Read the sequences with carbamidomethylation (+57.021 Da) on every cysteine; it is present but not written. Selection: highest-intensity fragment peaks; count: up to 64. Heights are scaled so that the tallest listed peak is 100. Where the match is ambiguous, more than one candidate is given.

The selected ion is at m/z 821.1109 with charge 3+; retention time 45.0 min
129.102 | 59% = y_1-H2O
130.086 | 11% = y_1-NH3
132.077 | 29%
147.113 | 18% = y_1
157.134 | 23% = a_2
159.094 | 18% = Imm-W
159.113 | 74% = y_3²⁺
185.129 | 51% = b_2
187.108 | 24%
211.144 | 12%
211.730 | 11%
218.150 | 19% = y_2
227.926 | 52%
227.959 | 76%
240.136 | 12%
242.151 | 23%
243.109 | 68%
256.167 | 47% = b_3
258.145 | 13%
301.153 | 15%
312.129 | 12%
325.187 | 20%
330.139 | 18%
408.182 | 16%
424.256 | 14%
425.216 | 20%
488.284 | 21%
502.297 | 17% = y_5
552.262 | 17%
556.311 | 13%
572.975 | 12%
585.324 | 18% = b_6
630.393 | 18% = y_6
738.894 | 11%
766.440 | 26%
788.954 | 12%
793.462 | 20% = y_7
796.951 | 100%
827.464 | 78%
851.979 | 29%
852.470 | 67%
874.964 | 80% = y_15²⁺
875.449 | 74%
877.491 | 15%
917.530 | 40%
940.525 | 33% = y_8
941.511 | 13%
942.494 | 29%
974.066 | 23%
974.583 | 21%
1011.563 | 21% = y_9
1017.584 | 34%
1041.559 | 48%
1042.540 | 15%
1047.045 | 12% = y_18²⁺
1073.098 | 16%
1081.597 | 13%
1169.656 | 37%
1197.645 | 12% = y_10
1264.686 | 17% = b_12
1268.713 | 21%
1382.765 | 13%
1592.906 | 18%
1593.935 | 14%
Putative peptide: LAALSEKPPEIDWAFYKANVAK (confident)
Chemical formula: C116H177N27O32
Intensity explained: 31%
Bond coverage: 14 of 21
Protein's organism: Heterocephalus glaber
Observed mass: 2460.311 Da

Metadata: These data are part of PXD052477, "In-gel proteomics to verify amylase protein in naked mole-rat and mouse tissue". Species listed for the study: Mus musculus and Heterocephalus glaber. Sample details: extract: in-gel tryptic digest. Protease used: trypsin. Instrument: Orbitrap Exploris 480, HCD.